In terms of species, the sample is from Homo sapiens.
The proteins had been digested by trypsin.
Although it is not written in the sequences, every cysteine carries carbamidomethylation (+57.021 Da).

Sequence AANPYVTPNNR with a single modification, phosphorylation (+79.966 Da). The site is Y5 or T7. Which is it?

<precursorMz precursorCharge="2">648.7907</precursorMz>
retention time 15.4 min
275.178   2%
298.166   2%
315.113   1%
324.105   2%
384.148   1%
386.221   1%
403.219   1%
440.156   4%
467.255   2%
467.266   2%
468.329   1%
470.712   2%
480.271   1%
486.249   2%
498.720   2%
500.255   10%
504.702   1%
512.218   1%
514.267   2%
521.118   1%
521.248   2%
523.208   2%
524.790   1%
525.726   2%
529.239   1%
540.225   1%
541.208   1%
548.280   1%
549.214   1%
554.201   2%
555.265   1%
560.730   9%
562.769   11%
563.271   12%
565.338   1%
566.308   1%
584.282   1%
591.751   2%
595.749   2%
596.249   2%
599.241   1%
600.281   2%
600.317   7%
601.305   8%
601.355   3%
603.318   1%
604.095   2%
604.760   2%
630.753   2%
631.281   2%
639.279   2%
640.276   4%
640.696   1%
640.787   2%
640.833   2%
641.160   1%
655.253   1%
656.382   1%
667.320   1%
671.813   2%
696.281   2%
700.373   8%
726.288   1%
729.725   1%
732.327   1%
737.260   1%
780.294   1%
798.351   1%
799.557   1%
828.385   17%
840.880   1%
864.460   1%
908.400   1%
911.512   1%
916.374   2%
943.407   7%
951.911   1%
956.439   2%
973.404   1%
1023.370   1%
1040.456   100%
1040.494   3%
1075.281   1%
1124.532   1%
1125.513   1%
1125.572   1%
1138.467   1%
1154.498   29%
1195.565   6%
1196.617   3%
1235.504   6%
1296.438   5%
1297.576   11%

Take y5 at 601.305, b6 at 696.281 and y6 at 700.373: this evidence fits Y5 and not T7. The modification lies on Y5, hence AANPY(+79.97)VTPNNR.

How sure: 99%
Annotated peaks: 440.156 (int. PY(+79.97)V), 500.255 (y4), 512.218 (y8-NH3(2+)), 541.208 (int. PY(+79.97)VT), 554.201 (int. NPY(+79.97)V), 584.282 (y5-NH3), 601.305 (y5), 604.760 (y10-NH3(2+)), 640.276 (parent-NH3(2+)), 696.281 (b6), 700.373 (y6), 780.294 (b7-NH3), 943.407 (y7), 1040.456 (y8), 1154.498 (y9)